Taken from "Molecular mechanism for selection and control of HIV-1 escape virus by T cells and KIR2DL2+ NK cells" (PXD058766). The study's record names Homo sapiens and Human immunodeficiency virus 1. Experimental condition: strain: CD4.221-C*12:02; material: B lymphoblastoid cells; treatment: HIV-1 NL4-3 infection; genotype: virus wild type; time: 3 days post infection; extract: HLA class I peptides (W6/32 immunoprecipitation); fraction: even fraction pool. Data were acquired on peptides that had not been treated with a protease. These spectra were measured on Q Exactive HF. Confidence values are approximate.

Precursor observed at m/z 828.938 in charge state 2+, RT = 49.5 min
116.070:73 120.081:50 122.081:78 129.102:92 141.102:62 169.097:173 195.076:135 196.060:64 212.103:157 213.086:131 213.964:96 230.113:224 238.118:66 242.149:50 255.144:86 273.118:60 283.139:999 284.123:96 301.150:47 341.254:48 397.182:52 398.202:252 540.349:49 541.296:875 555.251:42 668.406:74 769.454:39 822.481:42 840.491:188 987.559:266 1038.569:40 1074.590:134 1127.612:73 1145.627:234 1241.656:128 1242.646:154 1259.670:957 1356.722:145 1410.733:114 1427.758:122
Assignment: KVIQAQTAFSANPANP (firm, 99%)
Modified residues: none | Formula: C73H117N21O23 | Cleavages seen: 12 of 15 | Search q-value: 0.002 | Protein: Syntenin-1 (SDCBP, O00560) | Position in protein: 14-29 | Organism: Homo sapiens | Neutral mass: 1655.861 Da | Order not shown by the fragments: K1-I3, Q4-A5
Fragment assignments: 116.070 [y1], 230.113 [y2], 301.150 [y3], 398.202 [y4], 341.254 [b3], 540.349 [b5], 668.406 [b6], 769.454 [b7], 840.491 [b8], 987.559 [b9], 1074.590 [b10], 1145.627 [b11], 1259.670 [b12], 1356.722 [b13], 1427.758 [b14], 212.103 [y2-H2O], 213.086 [y2-NH3], 283.139 [y3-H2O], 284.123 [y3-NH3], 822.481 [b8-H2O], 1127.612 [b11-H2O], 1241.656 [b12-H2O], 1242.646 [b12-NH3], 1410.733 [b14-NH3], 141.102 [int PA-CO], 169.097 [int PA], 242.149 [int IQ], 273.118 [int SAN], 397.182 [int NPAN], 120.081 [immonium F]